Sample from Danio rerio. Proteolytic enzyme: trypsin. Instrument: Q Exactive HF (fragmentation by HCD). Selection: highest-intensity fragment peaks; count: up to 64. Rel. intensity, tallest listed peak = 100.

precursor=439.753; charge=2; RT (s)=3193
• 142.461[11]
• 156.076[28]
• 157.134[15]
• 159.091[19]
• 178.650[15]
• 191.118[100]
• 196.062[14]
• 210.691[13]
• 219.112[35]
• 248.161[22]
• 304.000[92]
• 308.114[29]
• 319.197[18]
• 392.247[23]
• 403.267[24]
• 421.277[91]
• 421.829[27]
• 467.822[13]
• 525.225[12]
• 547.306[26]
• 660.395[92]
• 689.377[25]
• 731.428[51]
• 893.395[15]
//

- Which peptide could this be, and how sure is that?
  FALEVATK
ID confidence: 0.99

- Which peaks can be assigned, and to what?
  {"y2": 248.161, "y3": 319.197, "y5": 547.306, "y6": 660.395, "y7": 731.428, "b2": 219.112, "a2": 191.118}

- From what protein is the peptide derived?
  Aminopeptidase (npepps, A0A8M1NSE3), residues 235 to 242.

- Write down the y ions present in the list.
  y2, y3, y5, y6 and y7.